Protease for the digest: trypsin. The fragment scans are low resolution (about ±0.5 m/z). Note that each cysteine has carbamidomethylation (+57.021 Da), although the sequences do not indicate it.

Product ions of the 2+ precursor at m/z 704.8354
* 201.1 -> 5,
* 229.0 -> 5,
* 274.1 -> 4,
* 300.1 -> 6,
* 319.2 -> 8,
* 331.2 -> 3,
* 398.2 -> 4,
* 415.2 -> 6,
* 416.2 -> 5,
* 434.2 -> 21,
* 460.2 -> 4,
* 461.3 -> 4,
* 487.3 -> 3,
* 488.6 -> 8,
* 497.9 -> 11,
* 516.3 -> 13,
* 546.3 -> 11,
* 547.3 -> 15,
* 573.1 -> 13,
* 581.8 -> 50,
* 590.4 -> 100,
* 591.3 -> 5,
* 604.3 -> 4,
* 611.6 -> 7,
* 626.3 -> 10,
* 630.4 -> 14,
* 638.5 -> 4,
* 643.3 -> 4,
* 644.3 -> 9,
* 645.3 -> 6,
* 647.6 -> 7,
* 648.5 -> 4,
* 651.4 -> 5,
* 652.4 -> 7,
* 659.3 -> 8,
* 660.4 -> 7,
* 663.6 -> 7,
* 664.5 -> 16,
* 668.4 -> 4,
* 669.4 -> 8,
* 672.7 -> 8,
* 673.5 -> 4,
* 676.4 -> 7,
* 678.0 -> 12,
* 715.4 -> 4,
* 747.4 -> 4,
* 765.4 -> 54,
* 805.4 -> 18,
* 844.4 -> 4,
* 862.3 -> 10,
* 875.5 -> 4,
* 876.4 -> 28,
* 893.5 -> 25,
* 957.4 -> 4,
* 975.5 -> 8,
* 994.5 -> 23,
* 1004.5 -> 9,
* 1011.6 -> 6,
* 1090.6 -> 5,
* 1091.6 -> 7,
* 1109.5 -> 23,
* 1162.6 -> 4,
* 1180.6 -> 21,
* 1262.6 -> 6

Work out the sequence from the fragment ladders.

Charge 2+ and m/z 704.8354 put the neutral mass of the precursor at 1407.656 Da.

y series, reading in from the C-terminus, initial value water plus a proton (19.018):
y 319.2: +300.2 = maybe H + Y, or N + W; order not shown
y 434.2: +115.0 = D
y 547.3: +113.1 = L/I
y 765.4: +218.1 = maybe A + F, or A + M(+15.99), or M + S; order not shown
y 893.5: +128.1 = K/Q
y 994.5: +101.0 = T
y 1109.5: +115.0 = D
y 1180.6: +71.1 = A
The gap from the last y ion to the whole peptide (MH+) is 228.1, which corresponds to maybe D + L/I, or E + V, or M + P, or N + N; order not shown

Here is the b series, read from the N-terminus and starting from a proton (1.007):
b2 229.0: +228.0 = maybe D + L/I, or E + V, or M + P, or N + N; order not shown
b3 300.1: +71.1 = A
b4 415.2: +115.1 = D
b5 516.3: +101.1 = T
b6 644.3: +128.0 = K/Q
b7 715.4: +71.1 = A
b8 862.3: +146.9 = tentatively F, or M(+15.99)
b9 975.5: +113.2 = L/I
b10 1090.6: +115.1 = D
b12 1262.6: +172.0 = maybe A + T, or D + G; order not shown
Interval from the last b ion to the full peptide (MH+ less H2O): 128.1 = K/Q

What the steps support is <gap 228.0>ADT(K/Q)A<gap 146.9>LD<gap 172.0>(K/Q); they leave the rest open. I and L are not distinguished.

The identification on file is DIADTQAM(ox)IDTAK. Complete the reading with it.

228.0: DI, 228.111 by calculation
146.9: M(ox), 147.035 by calculation
172.0: TA, 172.085 by calculation
The whole peptide comes to 1407.655 Da, against 1407.656 measured.

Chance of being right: 99%
Peaks accounted for: 319.2 (y(3)); 434.2 (y(4)); 547.3 (y(5)); 765.4 (y(7)); 893.5 (y(8)); 994.5 (y(9)); 497.9 (y(9)²⁺); 1109.5 (y(10)); 1180.6 (y(11)); 229.0 (b(2)); 300.1 (b(3)); 415.2 (b(4)); 516.3 (b(5)); 644.3 (b(6)); 715.4 (b(7)); 862.3 (b(8)); 975.5 (b(9)); 1090.6 (b(10)); 1262.6 (b(12)); 676.4 (y(6)-H2O); 747.4 (y(7)-H2O); 875.5 (y(8)-H2O); 876.4 (y(8)-NH3); 1091.6 (y(10)-H2O); 546.3 (y(10)-H2O²⁺); 1162.6 (y(11)-H2O); 581.8 (y(11)-H2O²⁺); 398.2 (b(4)-NH3); 626.3 (b(6)-H2O); 844.4 (b(8)-H2O); 957.4 (b(9)-H2O)